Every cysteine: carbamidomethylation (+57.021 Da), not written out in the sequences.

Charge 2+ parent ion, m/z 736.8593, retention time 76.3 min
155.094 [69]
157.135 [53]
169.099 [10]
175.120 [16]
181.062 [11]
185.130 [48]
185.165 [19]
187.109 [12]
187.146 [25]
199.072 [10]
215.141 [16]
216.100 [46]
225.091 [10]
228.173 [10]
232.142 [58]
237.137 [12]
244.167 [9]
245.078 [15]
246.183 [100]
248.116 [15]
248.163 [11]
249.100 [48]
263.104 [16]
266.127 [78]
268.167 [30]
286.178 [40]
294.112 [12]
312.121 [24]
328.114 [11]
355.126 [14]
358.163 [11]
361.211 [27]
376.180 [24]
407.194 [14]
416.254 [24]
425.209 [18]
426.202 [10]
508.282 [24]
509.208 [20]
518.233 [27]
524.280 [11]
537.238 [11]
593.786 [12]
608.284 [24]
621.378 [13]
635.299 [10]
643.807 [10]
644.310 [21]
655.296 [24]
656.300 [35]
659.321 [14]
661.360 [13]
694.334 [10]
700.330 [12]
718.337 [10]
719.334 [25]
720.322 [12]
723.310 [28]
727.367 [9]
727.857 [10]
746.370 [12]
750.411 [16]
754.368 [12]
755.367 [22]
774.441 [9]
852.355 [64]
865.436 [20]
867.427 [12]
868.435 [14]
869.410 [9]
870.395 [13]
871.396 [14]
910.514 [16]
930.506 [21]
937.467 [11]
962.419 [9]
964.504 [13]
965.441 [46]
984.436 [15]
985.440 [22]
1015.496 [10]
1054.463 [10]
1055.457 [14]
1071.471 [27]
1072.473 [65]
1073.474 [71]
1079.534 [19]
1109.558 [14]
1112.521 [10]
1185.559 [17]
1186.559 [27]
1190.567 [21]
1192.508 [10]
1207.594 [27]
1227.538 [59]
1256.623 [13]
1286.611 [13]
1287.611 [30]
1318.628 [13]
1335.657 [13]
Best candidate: HQQDVDELFDVK
Estimated confidence: very strong, 99%
Chemical formula: C64H97N17O23
Theoretical neutral mass: 1471.6943 Da
Precursor mass error: +6.6 ppm
Cleavages seen: 10 of 11
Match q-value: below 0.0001
Taxon: Bombyx mori
Precursor neutral mass: 1471.704 Da
Order taken from the database: V11-K12
Assigned peaks: 228.173 y2-H2O, 246.183 y2, 248.116 b2-H2O, 249.100 b2-NH3, 266.127 b2, 358.163 internal DEL, 361.211 y3, 376.180 b3-H2O, 508.282 y4, 608.284 b5, 655.296 b11-NH3++, 659.321 y11-H2O++, 723.310 b6, 727.857 precursor-H2O++, 750.411 y6, 852.355 b7, 865.436 y7, 964.504 y8, 965.441 b8, 1079.534 y9, 1190.567 y10-NH3, 1207.594 y10, 1227.538 b10, 1318.628 y11-NH3, 1335.657 y11

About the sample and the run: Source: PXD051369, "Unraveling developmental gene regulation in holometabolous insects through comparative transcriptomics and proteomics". The sample under study is from Bombyx mori. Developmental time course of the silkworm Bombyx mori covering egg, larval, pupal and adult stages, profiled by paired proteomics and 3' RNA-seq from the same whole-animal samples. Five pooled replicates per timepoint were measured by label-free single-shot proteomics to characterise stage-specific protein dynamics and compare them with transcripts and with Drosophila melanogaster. Sample conditions: material: whole animal; time: egg, freshly laid (white); stage: egg. The proteins underwent trypsin digestion. The mass spectrometer used was Orbitrap Exploris 480, with HCD as the fragmentation method.